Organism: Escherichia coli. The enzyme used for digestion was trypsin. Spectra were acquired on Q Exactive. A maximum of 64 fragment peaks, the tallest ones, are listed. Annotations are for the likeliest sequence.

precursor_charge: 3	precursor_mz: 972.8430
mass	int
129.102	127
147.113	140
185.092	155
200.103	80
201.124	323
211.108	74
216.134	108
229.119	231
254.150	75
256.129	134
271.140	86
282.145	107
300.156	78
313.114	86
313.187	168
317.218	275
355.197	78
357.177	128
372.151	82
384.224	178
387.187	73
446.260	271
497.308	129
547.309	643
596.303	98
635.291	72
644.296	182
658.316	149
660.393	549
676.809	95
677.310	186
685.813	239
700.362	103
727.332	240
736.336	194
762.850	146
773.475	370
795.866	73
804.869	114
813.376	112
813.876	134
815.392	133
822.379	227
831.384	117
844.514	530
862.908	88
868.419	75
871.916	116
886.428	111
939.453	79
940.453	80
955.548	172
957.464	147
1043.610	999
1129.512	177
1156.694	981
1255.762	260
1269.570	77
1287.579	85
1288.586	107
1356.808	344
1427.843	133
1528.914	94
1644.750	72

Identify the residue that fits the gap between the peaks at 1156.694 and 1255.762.
The gap is 99.068, which matches valine (V), residue mass 99.068.

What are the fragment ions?
y1+ +K (147.113), y3+ +GL (317.218), y4+ +E (446.260), y5+ +T (547.309), y6+ +I (660.393), y7+ +I (773.475), y8+ +A (844.514), y10+ +AQ (1043.610), y11+ +L (1156.694), y12+ +V (1255.762), y13+ +T (1356.808), y14+ +A (1427.843), b2+ +EV (229.119), b3+ +A (300.156), b4+ +S (387.187), b7+ +KAN (700.362), b8+ +D (815.392), b9+ +A (886.428), b10+ +A (957.464), b12+ +GD (1129.512), b14+ +GT (1287.579), b14++ (644.296), b18++ (831.384), y1-H2O+ (129.102), y9-NH3+ (955.548), b2-H2O+ (211.108), b3-H2O+ (282.145), b9-H2O+ (868.419), b10-H2O+ (939.453), b14-H2O+ (1269.570), b14-H2O++ (635.291), b15-H2O++ (685.813), b16-H2O++ (736.336), b18-H2O++ (822.379), b19-H2O++ (871.916), a2+ (201.124), AQ internal (200.103), SK internal (216.134), AQA internal (271.140), LAQ internal (313.187), ANDA internal (372.151), LAQA internal (384.224), b10-H2O+ M+1 (940.453), b14+ M+1 (1288.586)

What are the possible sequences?
EVASKANDAAGDGTTTATVLAQAIITEGLK (prob. 99%)

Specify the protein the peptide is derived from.
Chaperonin GroEL (groEL, P0A6F7), residues 76 to 105.